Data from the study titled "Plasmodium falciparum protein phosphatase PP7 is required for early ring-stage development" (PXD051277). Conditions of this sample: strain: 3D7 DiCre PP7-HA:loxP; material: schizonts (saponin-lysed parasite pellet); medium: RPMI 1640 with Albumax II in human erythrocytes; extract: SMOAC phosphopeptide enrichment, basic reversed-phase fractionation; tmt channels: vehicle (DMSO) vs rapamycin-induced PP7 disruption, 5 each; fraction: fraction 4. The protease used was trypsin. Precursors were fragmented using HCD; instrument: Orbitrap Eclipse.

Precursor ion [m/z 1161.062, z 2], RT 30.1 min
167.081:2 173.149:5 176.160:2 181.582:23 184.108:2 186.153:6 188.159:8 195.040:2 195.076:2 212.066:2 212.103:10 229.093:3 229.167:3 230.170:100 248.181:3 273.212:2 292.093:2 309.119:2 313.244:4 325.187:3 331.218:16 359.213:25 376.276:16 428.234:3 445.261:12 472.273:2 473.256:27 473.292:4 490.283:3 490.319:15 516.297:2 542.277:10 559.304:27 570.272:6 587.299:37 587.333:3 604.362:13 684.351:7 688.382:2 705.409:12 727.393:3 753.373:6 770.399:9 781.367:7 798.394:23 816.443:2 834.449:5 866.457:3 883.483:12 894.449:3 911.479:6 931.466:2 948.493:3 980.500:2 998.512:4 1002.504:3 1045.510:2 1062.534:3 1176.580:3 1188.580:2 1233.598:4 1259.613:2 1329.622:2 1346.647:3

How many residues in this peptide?
It contains 16 residues.

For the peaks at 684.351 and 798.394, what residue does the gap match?
A residue mass of 114.043, that of asparagine (N), matches the observed gap of 114.043.

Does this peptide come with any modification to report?
Yes. The peptide carries the following: a TMT 6/10/11-plex tag on the N-terminus, oxidation on M8 and a TMT 6/10/11-plex tag on K16.

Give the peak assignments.
376.276,y1 +K(+229.16)
490.319,y2 +N
604.362,y3 +N
705.409,y4 +T
834.449,y5 +E
948.493,y6 +N
1062.534,y7 +N
1176.580,y8 +N
359.213,b1 +(+229.16)-E
473.256,b2 +N
587.299,b3 +N
684.351,b4 +P
798.394,b5 +N
911.479,b6 +I
998.512,b7 +S
473.292,y2-NH3
587.333,y3-NH3
688.382,y4-NH3
816.443,y5-H2O
931.466,y6-NH3
1045.510,y7-NH3
1259.613,y9-CH4SO
1346.647,y10-CH4SO
570.272,b3-NH3
781.367,b5-NH3
894.449,b6-NH3
980.500,b7-H2O
331.218,a1
445.261,a2
559.304,a3
770.399,a5
883.483,a6
184.108,int NP-CO
212.103,int NP
229.093,int NN
325.187,int PNI
230.170,whole tag

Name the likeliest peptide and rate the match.
(+229.16)-ENNPNISM(+15.99)NNNETNNK(+229.16), probability 99%

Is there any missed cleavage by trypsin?
No missed sites.